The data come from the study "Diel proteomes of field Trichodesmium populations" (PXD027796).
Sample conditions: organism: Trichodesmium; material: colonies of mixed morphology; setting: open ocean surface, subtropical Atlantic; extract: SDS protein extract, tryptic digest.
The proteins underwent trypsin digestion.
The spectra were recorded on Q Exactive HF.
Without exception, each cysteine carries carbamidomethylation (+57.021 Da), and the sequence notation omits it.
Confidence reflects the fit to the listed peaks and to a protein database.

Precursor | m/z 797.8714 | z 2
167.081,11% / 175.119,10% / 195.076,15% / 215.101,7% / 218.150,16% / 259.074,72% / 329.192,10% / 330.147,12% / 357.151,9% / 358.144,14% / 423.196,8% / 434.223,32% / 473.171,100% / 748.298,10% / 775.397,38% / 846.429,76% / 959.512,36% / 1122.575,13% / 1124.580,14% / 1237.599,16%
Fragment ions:
| m/z | ion |
|---|---|
| 473.171 | b4+ |
| 846.429 | y8+ |
| 259.074 | b2+ |
| 775.397 | y7+ |
| 959.512 | y9+ |
| 434.223 | y4+ |
| 218.150 | y2+ |
| 1237.599 | y11+ |
| 195.076 | b2-CH4SO+ |
| 358.144 | b3+ |
| 1122.575 | y10+ |
| 330.147 | a3+ |
| 215.101 | int VD |
Proposed peptide: [Gln->pyro-Glu]-QM[Oxidation]VDYLANNLSEAK - 99%
Molecular formula: C68H107N17O25S
Explained intensity: 86%
Bonds covered: 8 of 13
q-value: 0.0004
Order not shown by the fragments: Q1-M2, N8-L10, S11-E12, A13-K14